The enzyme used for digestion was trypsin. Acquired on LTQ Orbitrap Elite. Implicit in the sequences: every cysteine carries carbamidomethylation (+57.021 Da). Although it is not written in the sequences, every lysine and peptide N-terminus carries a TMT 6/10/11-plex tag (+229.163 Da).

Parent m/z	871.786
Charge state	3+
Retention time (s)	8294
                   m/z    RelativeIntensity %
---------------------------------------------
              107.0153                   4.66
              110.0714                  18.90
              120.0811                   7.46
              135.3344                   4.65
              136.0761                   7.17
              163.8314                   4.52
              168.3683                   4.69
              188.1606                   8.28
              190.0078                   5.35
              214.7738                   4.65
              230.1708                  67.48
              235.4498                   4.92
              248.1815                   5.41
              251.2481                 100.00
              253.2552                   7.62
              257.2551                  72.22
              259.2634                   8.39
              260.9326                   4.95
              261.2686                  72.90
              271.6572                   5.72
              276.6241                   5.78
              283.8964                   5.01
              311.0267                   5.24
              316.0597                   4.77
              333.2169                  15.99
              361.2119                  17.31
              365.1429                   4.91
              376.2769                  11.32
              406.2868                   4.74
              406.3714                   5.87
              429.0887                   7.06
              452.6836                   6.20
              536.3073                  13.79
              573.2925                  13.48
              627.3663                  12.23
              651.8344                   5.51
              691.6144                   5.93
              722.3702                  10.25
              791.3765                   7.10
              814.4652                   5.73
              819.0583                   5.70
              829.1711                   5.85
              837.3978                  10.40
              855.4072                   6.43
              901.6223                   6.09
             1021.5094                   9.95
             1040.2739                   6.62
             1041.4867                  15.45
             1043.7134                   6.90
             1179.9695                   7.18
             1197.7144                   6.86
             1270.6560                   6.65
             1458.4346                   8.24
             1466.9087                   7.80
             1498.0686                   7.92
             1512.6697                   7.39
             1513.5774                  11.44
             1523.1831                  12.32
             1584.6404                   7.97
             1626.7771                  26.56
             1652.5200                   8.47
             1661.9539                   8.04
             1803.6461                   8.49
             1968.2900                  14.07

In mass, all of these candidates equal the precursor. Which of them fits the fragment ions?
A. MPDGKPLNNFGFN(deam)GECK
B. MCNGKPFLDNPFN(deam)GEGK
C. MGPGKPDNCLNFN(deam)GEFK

A (MPDGKPLNNFGFN(deam)GECK). Number of matched b and y ions: 9 for A, 2 for B and 3 for C.

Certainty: 0.99
Peak identities:
  120.0811 Imm-F
  230.1708 cleaved tag
  333.2169 a1
  361.2119 b1
  376.2769 y1
  536.3073 y2
  573.2925 b3
  722.3702 y4
  837.3978 y5
  1041.4867 y7
  1197.7144 b7
  1626.7771 y12